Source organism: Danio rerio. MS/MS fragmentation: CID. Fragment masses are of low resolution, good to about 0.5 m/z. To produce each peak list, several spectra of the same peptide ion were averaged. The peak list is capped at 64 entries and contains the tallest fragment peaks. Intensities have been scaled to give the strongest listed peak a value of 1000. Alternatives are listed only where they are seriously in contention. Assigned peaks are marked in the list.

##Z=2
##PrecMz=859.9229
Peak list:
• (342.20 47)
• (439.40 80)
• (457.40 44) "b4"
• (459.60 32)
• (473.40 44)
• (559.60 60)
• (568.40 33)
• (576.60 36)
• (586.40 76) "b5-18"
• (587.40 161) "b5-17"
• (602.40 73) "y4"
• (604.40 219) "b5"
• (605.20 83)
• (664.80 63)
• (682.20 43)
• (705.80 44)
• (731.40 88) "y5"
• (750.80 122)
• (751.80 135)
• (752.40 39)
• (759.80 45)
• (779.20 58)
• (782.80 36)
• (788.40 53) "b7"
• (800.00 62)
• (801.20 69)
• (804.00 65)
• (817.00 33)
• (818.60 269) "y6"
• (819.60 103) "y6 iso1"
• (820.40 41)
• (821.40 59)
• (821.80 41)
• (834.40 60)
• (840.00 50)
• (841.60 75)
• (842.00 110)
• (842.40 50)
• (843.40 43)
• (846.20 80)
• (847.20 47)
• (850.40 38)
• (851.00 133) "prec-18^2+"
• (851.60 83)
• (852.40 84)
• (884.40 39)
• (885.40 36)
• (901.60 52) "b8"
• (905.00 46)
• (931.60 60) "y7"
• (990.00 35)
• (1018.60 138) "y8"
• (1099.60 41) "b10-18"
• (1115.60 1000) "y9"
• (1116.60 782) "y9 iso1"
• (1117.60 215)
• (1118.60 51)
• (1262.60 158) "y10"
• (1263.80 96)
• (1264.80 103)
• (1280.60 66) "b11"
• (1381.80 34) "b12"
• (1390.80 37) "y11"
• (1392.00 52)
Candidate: LSQQFPSISEYTYR
Confidence: 99%
Next best: none found
Mods: none; Monoisotopic mass: 1717.8312 Da; Intensity explained: 56%; Bonds covered: 10 of 13